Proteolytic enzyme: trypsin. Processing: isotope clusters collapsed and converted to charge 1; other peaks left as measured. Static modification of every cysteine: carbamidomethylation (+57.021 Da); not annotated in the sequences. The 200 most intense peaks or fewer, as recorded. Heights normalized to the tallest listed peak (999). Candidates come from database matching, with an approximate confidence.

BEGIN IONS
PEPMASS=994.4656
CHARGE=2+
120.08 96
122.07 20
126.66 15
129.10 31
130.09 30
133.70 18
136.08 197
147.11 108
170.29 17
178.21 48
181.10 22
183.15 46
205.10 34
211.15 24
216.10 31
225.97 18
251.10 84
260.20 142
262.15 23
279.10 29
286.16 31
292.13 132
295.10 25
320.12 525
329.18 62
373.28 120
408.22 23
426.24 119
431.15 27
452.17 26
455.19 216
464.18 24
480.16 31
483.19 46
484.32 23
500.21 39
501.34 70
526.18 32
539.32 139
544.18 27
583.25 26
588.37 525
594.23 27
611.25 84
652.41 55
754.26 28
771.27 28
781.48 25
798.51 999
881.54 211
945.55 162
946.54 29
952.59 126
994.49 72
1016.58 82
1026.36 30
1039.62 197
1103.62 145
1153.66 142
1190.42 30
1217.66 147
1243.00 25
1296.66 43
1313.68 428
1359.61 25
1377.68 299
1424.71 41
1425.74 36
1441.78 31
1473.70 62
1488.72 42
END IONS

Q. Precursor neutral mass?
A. 1986.917 Da, calculated as (m/z − 1.00728) × 2.

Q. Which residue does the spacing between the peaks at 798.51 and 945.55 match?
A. Gap 147.04: methionine (M) with oxidation, residue mass 147.04.

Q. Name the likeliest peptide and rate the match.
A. FGDYQCNSAM(ox)PISQLLK
Conf.: 99%

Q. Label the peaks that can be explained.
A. 120.08: imm(F); 129.10: y1-H2O; 130.09: y1-NH3; 136.08: imm(Y); 147.11: y1; 183.15: PI-CO internal; 205.10: b2; 211.15: PI internal; 216.10: SQ internal; 251.10: DY-CO internal; 260.20: y2; 279.10: DY internal; 292.13: a3; 320.12: b3; 329.18: ISQ internal; 373.28: y3; 426.24: PISQ internal; 455.19: a4; 464.18: GDYQ internal; 483.19: b4; 484.32: y4-NH3; 501.34: y4; 539.32: PISQL internal; 583.25: a5; 588.37: y5; 594.23: b5-NH3; 611.25: b5; 754.26: b6-NH3; 771.27: b6; 781.48: y7-NH3; 798.51: y7; 881.54: y8-CH4SO; 945.55: y8; 952.59: y9-CH4SO; 1016.58: y9; 1026.36: b9-NH3; 1039.62: y10-CH4SO; 1103.62: y10; 1153.66: y11-CH4SO; 1190.42: b10; 1217.66: y11; 1313.68: y12-CH4SO; 1377.68: y12; 1488.72: y13-NH3